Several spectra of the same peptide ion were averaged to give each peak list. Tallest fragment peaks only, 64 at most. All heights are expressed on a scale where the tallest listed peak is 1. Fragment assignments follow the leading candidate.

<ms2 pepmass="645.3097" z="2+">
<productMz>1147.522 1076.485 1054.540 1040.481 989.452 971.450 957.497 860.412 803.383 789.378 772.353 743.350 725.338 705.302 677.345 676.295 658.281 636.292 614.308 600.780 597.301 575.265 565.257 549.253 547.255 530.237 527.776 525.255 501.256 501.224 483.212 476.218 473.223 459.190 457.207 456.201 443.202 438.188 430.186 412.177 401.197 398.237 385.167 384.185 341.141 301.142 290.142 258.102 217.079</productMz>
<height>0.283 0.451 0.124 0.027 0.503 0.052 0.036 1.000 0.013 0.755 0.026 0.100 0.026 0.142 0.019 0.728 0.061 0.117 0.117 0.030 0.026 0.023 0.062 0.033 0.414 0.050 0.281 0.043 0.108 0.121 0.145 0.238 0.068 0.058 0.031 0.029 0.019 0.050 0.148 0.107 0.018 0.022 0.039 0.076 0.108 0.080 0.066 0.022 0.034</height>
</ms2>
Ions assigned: 290.142 y2 | 476.218 y3 | 547.255 y4 | 676.295 y5 | 789.378 y6 | 860.412 y7 | 989.452 y8 | 1076.485 y9 | 1147.522 y10 | 301.142 b4 | 430.186 b5 | 501.224 b6 | 614.308 b7 | 743.350 b8 | 459.190 y3-NH3 | 658.281 y5-H2O | 772.353 y6-NH3 | 971.450 y8-H2O | 565.257 y10-H2O++ | 600.780 y11-H2O++ | 412.177 b5-H2O | 483.212 b6-H2O | 725.338 b8-H2O | 473.223 a6 | 636.292 p-H2O++ | 217.079 internal-SE | 401.197 internal-SEAL | 443.202 internal-EALE
Best candidate: AAASEALEAWDR (confidence 99%)
Molecular formula: C55H84N16O20; Bonds covered: 9 of 11; Order taken from the database: D11-R12

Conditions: Species of origin: Zea mays. Peptides were fragmented with CID.